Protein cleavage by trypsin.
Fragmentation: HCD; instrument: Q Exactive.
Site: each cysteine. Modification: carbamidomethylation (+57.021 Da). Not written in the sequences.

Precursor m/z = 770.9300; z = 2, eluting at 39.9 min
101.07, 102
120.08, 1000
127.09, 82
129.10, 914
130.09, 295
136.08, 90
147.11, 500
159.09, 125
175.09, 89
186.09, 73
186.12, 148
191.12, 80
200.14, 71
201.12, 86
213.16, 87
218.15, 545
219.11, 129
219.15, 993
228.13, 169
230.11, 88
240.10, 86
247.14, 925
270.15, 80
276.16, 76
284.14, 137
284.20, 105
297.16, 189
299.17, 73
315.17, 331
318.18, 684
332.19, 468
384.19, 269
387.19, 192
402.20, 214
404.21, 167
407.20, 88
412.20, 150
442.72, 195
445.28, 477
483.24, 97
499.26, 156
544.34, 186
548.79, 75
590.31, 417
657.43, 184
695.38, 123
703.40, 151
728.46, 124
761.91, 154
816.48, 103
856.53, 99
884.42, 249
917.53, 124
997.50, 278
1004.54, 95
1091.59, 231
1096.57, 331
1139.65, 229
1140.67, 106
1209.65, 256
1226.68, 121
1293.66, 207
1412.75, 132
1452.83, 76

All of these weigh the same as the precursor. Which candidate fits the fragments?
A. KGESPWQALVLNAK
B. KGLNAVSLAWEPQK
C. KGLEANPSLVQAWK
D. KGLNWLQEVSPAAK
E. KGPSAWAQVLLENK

A, i.e. KGESPWQALVLNAK. Compare the matched b and y ions: 22 for A, 3 for B, 3 for C, 4 for D and 3 for E.

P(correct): 99%
Peak labels:
immonium Q	101.07
y1-H2O	129.10
y1-NH3	130.09
y1	147.11
immonium W	159.09
internal-NA	186.09
b2	186.12
y2-H2O	200.14
y2-NH3	201.12
internal-LV	213.16
y2	218.15
internal-LN	228.13
internal-PW	284.14
internal-ALV	284.20
b3-H2O	297.16
internal-LNA	299.17
b3	315.17
y3	332.19
b4-H2O	384.19
b4	402.20
b7++	407.20
internal-PWQ	412.20
b8++	442.72
y4	445.28
internal-PWQA	483.24
b5	499.26
y5	544.34
b10++	548.79
y6	657.43
y7	728.46
p-H2O++	761.91
y8	856.53
b8	884.42
b9	997.50
b10	1096.57
y10	1139.65
b11	1209.65
y11	1226.68
y13	1412.75
Likely co-fragmented peptide: VFAMSSTLISVQEK/2 at m/z 770.41, with b2 247.14, y2 276.16, b3 318.18, y3 404.21, y5 590.31, y6 703.40, y7 816.48, y8 917.53, y10 1091.59